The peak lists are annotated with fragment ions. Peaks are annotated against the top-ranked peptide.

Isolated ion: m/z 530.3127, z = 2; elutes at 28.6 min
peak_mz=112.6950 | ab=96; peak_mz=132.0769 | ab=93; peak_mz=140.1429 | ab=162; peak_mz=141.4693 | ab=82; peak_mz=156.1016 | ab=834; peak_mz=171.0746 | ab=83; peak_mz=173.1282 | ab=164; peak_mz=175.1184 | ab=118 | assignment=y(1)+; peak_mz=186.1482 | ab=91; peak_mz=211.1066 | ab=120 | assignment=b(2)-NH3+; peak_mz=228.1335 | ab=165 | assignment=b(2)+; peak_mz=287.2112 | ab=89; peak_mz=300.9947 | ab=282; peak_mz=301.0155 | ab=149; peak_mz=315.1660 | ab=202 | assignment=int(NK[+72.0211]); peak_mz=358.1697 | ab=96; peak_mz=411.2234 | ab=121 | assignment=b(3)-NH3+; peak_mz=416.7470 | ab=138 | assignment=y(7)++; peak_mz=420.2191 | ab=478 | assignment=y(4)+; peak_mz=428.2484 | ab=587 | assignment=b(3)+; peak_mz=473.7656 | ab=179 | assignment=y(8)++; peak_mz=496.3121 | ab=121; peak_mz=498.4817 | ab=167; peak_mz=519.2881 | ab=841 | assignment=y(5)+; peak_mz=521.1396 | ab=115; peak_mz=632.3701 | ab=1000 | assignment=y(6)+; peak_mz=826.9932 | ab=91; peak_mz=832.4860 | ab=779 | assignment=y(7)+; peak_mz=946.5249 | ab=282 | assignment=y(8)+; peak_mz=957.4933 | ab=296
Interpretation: INK[+72.0211]LVSASR
Match probability: 0.75
Neutral mass: 1058.611 Da

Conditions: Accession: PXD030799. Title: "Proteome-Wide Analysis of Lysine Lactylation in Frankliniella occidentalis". Organism of origin: Frankliniella sp. BIOUG14947-G11. Experimental condition: material: whole insect; extract: anti-lactyllysine immunoaffinity enrichment. Proteins were subjected to digestion with trypsin. The fragmentation method was HCD, and the measurements were made on Q Exactive HF.